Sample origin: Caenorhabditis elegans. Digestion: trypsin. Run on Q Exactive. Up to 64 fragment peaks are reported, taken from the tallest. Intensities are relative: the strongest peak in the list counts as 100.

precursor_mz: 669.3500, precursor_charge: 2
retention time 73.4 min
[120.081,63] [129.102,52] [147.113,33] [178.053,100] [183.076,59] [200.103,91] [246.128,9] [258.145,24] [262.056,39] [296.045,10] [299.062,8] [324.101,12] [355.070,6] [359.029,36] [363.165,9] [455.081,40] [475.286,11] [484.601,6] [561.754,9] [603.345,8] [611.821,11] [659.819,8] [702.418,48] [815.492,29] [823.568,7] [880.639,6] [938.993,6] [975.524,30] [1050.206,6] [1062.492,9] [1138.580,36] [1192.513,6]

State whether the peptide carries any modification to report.
Yes. What should be reported: carbamidomethylation on C4.

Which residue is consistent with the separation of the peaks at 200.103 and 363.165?
The match is tyrosine (Y): gap 163.062, residue mass 163.063.

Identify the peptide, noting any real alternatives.
AQYC(cam)IVQSLQK [confident, 99%]

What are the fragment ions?
129.102	y1-H2O
147.113	y1
183.076	b2-NH3
200.103	b2
258.145	y2-NH3
324.101	YC(cam) internal
363.165	b3
475.286	y4
603.345	y5
702.418	y6
815.492	y7
975.524	y8
1138.580	y9

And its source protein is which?
3'(2'),5'-bisphosphate nucleotidase 1 (bpnt-1, Q23493), residues 57 to 67.